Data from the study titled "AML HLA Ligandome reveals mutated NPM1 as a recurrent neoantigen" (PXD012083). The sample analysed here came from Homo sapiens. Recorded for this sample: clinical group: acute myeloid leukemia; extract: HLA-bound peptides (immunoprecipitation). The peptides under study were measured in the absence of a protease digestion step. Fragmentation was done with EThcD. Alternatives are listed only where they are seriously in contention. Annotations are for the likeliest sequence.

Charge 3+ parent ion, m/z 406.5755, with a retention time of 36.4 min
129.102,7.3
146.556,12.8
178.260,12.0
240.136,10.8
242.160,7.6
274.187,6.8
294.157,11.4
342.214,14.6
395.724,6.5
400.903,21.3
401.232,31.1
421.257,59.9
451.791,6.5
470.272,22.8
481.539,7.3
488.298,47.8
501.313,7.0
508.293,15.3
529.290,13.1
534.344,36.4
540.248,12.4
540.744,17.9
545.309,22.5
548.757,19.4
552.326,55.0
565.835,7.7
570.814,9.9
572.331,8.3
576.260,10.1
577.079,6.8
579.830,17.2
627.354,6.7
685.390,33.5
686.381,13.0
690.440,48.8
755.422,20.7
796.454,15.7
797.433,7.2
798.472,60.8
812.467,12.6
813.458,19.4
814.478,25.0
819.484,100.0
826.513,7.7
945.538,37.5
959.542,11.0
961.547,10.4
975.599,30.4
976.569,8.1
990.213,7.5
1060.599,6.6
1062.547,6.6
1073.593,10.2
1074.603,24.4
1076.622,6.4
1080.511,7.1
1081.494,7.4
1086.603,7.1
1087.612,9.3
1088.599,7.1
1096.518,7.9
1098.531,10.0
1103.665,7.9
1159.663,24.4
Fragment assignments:
- y4, 545.309
- y6, 814.478
- y7, 961.547
- z4, 529.290
- z5, 685.390
- z6, 798.472
- z7, 945.538
- z8, 1073.593
- b8, 1086.603
- c2, 274.187
- c3, 421.257
- c4, 534.344
- c5, 690.440
- c6, 819.484
- c7, 975.599
- c7(2+), 488.298
- c8, 1103.665
- c8(2+), 552.326
- z8+1, 1074.603
- b2-17, 240.136
- precursor-17(3+), 400.903
- b8 13C, 1087.612
Candidates, best first: {"KQFLRERQL": "confident, 99%"}
PTMs: none
Theoretical neutral mass: 1216.7040 Da
Precursor error: +0.5 ppm
Bonds covered: 8 of 8
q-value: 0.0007